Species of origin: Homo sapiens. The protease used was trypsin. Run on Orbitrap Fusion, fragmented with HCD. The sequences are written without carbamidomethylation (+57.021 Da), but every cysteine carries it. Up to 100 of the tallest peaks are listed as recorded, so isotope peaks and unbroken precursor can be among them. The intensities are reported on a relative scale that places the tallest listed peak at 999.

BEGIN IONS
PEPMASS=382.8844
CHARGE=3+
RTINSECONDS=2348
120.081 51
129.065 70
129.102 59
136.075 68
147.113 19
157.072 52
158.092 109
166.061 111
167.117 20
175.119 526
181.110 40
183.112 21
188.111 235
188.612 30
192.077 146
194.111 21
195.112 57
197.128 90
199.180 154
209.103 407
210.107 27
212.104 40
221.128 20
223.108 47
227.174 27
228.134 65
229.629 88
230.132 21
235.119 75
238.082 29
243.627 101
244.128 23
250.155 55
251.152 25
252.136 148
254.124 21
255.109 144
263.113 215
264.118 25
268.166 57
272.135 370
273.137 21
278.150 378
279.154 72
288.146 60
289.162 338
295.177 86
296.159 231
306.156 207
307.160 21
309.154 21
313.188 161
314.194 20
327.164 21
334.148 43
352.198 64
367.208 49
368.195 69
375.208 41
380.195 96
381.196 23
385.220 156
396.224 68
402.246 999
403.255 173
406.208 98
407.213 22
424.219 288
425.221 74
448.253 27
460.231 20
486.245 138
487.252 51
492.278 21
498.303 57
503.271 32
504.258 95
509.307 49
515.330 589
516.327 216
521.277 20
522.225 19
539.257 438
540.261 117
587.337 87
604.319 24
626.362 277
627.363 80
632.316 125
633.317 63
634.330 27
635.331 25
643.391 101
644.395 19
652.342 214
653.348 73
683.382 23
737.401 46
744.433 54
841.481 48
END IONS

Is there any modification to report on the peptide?
None.

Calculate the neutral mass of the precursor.
1145.631 Da, where the mass equals 3 times (m/z − 1.00728).

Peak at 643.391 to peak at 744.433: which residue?
The difference is 101.042, which corresponds to threonine (T), residue mass 101.048.

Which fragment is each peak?
mz,ion
158.092,y1-NH3
167.117,int. PP-CO
175.119,y1
181.110,a2
195.112,int. PP
199.180,int. IL-CO
209.103,b2
210.107,b2 iso1
227.174,int. IL
228.134,int. LN
235.119,int. HP
243.627,b5-H2O²⁺
244.128,b5-H2O²⁺ iso1
272.135,y2-NH3
273.137,y2-NH3 iso1
278.150,int. PPT-H2O
279.154,int. PPT-H2O iso1
288.146,b3-H2O
289.162,y2
296.159,int. PPT
306.156,b3
307.160,b3 iso1
309.154,int. PTQ-H2O
327.164,int. PTQ
385.220,y3-NH3
402.246,y3
424.219,int. PPTQ
425.221,int. PPTQ iso1
486.245,b5-H2O
487.252,b5-H2O iso1
498.303,y4-NH3
504.258,b5
515.330,y4
604.319,a6
626.362,y5-NH3
627.363,y5-NH3 iso1
632.316,b6
633.317,b6 iso1
643.391,y5
644.395,y5 iso1
744.433,y6

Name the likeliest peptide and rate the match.
AHPPTQILNR
Certainty: 99%

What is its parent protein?
OTU domain-containing protein 4 (OTUD4, Q01804), residues 961 to 970.